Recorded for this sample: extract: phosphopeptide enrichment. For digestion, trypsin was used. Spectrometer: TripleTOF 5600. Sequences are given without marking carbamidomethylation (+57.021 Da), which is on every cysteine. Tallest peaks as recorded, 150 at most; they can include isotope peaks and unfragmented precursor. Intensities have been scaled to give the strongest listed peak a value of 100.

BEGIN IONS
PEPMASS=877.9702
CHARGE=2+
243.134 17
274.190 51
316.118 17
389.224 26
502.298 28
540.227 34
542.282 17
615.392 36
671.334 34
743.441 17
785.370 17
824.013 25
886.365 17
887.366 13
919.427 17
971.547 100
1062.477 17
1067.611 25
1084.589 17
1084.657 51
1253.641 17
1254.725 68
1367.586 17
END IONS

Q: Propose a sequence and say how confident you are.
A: EIEEGLINNQILDVR [99%]

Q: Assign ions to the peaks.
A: b2+ at 243.134 | y2+ at 274.190 | int. EEG at 316.118 | y3+ at 389.224 | y4+ at 502.298 | b5-H2O+ at 540.227 | y5+ at 615.392 | b6+ at 671.334 | y6+ at 743.441 | y8+ at 971.547 | b11+ at 1253.641 | y11+ at 1254.725